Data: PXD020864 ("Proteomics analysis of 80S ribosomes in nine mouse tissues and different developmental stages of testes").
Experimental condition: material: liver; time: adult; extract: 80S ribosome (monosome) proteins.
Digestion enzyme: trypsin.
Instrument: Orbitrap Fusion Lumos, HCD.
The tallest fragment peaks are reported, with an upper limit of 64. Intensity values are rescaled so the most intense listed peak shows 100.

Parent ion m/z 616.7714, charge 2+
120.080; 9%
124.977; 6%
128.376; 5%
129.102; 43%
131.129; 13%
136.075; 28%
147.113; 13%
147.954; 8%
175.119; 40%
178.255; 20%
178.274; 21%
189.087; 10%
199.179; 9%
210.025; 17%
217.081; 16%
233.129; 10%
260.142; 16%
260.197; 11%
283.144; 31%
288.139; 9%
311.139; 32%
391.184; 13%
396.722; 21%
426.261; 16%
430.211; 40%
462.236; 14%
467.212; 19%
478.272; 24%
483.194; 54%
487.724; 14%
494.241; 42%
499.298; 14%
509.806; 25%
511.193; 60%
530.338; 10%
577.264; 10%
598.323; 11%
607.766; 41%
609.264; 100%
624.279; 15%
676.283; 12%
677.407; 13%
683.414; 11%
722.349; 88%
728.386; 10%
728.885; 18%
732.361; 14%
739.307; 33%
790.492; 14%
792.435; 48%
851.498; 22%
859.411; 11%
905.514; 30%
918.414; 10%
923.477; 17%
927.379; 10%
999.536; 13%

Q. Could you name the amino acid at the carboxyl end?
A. R, that is, arginine.

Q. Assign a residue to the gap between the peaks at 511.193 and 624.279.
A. That is a gap of 113.086, so it matches leucine or isoleucine (L/I) (residue mass 113.084).

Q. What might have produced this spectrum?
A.
1) [Gln->pyro-Glu]-QFDHLDSTMR [high]

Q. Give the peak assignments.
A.
120.080  imm. F
175.119  y1
430.211  y7++
487.724  y8++
494.241  y4
511.193  b4
607.766  prec-H2O++
609.264  y5
624.279  b5
722.349  y6
739.307  b6
859.411  y7
927.379  b8

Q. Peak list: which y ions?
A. y1, y4, y5, y6, y7 and y8.

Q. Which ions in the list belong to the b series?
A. b4, b5, b6 and b8.

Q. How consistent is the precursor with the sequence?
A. Compared with the calculated m/z (616.7719), the error amounts to -0.7 ppm.